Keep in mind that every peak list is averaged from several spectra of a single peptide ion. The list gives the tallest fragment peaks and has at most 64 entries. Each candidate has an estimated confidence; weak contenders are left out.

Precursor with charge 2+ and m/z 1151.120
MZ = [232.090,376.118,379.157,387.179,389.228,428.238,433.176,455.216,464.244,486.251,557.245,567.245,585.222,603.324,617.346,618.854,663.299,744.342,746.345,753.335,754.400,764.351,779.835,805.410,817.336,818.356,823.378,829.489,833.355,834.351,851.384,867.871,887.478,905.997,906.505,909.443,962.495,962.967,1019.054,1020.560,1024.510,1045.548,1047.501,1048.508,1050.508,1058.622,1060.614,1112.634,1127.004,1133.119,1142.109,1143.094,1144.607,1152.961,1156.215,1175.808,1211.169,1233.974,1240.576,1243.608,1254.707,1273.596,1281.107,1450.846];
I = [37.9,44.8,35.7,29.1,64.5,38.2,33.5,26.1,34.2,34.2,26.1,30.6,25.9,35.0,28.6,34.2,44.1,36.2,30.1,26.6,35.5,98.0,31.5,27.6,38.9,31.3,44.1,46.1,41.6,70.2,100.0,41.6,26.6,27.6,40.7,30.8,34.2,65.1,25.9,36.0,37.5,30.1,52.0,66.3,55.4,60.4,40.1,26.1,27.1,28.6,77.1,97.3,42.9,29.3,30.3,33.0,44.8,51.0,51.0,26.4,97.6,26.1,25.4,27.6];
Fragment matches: 389.228 = y3; 617.346 = y5; 829.489 = y7; 1058.622 = y9; 1254.707 = y11; 1450.846 = y13; 1019.054 = y19^2; 379.157 = b3; 663.299 = b6; 764.351 = b7; 851.384 = b8; 1047.501 = b10; 1243.608 = b12; 618.854 = y11-H2O^2; 746.345 = b7-H2O; 833.355 = b8-H2O; 834.351 = b8-NH3; 823.378 = a8; 1142.109 = parent-H2O^2; 1048.508 = b10 13C
Proposed sequence: TYNLGNTSPVPVTQLVDLLEK (0.99)
Modifications: none
Chemical formula: C103H169N25O34
Explained intensity: 40%

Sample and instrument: Source species: Zea mays. Fragmentation type: CID.